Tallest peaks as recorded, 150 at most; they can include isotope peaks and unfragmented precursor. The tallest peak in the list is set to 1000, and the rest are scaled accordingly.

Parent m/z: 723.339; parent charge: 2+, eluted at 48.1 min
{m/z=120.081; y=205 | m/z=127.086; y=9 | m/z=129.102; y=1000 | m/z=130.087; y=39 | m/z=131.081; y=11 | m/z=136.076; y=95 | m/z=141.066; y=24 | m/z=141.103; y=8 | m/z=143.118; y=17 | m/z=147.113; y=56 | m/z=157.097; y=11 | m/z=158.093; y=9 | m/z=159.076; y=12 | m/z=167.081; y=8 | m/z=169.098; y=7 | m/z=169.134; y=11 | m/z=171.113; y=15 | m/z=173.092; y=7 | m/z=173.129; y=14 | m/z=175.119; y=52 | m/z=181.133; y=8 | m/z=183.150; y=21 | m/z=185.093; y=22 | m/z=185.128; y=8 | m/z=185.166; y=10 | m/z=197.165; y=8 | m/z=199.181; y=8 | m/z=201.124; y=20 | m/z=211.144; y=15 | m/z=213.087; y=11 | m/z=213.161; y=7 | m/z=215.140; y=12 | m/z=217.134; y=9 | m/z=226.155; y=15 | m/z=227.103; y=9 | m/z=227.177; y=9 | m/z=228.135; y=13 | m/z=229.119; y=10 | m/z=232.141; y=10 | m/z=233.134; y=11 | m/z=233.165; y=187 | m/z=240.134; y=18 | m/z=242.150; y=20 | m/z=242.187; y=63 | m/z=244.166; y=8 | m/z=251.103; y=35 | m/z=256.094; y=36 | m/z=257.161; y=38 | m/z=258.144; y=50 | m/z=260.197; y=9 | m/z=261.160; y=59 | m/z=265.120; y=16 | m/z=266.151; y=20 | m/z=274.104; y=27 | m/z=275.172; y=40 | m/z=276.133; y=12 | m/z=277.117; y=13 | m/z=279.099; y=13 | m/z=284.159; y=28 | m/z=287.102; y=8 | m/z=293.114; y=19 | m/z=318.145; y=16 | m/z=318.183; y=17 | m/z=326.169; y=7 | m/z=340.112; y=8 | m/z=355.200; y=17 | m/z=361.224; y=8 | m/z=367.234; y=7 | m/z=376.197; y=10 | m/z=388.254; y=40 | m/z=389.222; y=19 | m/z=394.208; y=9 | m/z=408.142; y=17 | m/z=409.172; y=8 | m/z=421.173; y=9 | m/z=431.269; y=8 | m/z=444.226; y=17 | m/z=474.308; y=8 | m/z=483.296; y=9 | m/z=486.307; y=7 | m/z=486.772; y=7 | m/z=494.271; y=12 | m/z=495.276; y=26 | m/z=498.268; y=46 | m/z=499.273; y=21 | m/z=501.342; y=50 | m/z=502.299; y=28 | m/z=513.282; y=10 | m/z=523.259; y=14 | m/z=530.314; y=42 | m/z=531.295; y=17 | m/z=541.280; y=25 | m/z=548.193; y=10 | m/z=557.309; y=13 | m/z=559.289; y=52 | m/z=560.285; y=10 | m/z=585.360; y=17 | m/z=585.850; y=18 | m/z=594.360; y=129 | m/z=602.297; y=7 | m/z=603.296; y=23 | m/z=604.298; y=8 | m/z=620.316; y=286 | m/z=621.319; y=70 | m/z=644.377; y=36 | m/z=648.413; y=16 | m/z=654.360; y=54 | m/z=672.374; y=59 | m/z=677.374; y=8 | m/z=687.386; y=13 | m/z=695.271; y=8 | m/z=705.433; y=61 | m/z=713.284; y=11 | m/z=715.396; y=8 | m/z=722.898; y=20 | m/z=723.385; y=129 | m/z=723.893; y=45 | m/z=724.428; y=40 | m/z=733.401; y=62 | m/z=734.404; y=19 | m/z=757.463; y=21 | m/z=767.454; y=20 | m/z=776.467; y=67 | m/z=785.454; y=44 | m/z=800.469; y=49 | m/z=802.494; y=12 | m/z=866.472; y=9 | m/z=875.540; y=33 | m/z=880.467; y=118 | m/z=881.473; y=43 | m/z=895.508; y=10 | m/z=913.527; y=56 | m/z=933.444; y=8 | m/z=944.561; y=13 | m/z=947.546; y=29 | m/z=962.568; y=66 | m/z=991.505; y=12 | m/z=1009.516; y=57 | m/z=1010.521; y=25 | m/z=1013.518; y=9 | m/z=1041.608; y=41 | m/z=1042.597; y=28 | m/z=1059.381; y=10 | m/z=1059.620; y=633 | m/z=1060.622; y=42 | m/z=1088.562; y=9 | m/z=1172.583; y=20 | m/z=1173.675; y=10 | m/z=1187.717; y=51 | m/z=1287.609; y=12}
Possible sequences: {"GTDYEFIPFGSGR": "near certain"}
Theoretical neutral mass: 1444.6623 Da
Neutral mass: 1444.663 Da
Order not fixed by the main ion series: G1-T2, G10-S11
Fragment matches: [(120.081, "immonium F"), (131.081, "a2"), (136.076, "immonium Y"), (141.066, "b2-H2O"), (158.093, "y1-NH3"), (159.076, "b2"), (175.119, "y1"), (232.141, "y2"), (256.094, "b3-H2O"), (274.104, "b3"), (376.197, "y4"), (408.142, "int(DYE)"), (523.259, "y5"), (548.193, "b5-H2O"), (602.297, "y6-H2O"), (603.296, "y6-NH3"), (604.298, "y6-NH3 M+1"), (620.316, "y6"), (621.319, "y6 M+1"), (695.271, "b6-H2O"), (713.284, "b6"), (715.396, "y7-H2O"), (733.401, "y7"), (734.404, "y7 M+1"), (880.467, "y8"), (881.473, "y8 M+1"), (991.505, "y9-H2O"), (1009.516, "y9"), (1010.521, "y9 M+1"), (1172.583, "y10"), (1287.609, "y11")]

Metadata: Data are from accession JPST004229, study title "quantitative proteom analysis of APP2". The sample material stems from Arabidopsis thaliana. The study examines how Rubisco large subunit (RbcL) in Arabidopsis is processed at its N-terminus by chloroplast aminopeptidases (MetAP1C, AMPP2) and the acetyltransferase GNAT7. It asks how disrupting this pathway affects Rubisco assembly, stimulation and stability. This dataset is a quantitative proteome analysis related to AMPP2. Protein digestion was performed with trypsin. Peptides were fragmented with HCD and the spectra were recorded on Orbitrap Exploris 480.